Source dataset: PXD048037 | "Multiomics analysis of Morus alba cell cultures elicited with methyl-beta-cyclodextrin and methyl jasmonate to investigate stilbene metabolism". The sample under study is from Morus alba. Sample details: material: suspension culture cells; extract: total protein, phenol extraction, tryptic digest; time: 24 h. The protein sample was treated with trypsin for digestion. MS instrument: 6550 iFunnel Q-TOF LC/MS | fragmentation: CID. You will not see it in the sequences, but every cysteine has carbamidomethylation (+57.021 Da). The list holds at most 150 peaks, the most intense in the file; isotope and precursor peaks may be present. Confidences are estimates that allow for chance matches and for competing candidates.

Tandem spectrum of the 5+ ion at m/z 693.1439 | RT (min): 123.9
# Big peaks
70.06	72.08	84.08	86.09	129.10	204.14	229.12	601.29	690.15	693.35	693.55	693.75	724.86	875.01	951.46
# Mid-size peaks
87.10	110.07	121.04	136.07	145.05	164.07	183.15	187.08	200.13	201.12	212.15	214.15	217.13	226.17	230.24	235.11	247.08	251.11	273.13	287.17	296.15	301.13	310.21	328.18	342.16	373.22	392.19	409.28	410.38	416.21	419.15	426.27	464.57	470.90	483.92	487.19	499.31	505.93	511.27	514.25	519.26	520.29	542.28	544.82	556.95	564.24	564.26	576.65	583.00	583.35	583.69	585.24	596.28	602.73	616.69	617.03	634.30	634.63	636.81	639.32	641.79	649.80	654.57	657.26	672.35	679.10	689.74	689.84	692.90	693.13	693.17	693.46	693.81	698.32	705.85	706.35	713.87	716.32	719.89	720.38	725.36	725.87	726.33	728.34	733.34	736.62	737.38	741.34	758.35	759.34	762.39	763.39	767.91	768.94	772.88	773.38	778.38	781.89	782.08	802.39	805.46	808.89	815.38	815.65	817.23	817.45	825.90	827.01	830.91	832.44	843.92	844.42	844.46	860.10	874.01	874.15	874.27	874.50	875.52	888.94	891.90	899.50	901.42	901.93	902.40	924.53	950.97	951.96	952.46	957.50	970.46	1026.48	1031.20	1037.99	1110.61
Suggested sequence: HYADLSAKPFFNGLVDYIISGPVVAMVWEGK with a calcium ion in place of two protons (+37.947 Da); the site is not settled, 40% or other, 60%
Observed mass: 3460.683 Da
Identified fragments:
immonium V 72.08
y1-H2O 129.10
immonium L/I 86.09
b13++ 724.86
y2 204.14
y17++ isotope 951.46
b7 758.35
immonium H 110.07
y15++ 843.92
parent-NH3^5 689.74
b2 301.13
y17++ 2nd isotope 951.96
y17++ 3rd isotope 952.46
b13++ isotope 725.36
y17++ 950.97
y14++ 762.39
y13++ 705.85
b14-NH3++ 772.88
b8+++ 296.15
b12+++ 464.57
y13++ isotope 706.35
b11++ 639.32
b28+++ 1031.20